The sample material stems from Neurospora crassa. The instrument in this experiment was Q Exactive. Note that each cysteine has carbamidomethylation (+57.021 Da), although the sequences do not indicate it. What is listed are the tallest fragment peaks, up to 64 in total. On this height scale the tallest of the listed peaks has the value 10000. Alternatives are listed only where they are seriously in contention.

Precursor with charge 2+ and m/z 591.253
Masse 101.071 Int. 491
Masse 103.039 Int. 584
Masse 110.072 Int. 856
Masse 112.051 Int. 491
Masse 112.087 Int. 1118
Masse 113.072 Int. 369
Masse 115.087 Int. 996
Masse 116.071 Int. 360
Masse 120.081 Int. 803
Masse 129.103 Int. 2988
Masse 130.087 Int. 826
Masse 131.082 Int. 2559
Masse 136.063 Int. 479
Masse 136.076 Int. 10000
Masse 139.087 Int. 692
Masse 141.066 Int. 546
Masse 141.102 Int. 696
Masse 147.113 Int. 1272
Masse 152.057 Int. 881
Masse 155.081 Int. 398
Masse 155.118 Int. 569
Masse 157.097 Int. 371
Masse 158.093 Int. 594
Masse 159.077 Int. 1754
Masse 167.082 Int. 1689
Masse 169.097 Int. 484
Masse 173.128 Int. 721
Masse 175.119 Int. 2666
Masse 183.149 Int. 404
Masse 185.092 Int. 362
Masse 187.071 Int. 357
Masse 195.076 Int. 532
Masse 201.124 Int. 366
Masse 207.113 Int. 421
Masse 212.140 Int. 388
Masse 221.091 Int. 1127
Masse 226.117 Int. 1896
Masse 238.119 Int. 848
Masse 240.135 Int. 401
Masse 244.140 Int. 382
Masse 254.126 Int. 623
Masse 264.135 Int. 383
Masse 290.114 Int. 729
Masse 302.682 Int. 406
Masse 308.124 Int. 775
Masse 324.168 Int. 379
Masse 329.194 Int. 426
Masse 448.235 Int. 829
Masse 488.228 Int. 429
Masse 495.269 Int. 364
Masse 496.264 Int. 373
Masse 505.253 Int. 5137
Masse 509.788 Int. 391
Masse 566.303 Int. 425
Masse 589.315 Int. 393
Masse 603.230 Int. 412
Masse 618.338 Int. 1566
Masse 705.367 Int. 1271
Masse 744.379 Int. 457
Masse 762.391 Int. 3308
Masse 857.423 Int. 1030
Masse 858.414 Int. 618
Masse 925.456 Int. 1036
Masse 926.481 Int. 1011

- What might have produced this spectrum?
  SAYGSIGGFS[Phospho]R
P(correct): 99%

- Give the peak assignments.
  136.08	Imm-Y
505.25	y5-H3PO4+
762.39	y8-H3PO4+
175.12	y1+
131.08	a2+
159.08	b2+
618.34	y6-H3PO4+
705.37	y7-H3PO4+
221.09	internal YG
112.09	Imm-R-NH3
925.46	y9-H3PO4+
448.24	y4-H3PO4+
120.08	Imm-F
308.12	internal YGS
290.11	internal YGS-H2O
173.13	internal SI-CO
158.09	y1-NH3+
141.07	b2-H2O+
603.23	y5+
244.14	y2-H3PO4+
201.12	internal SI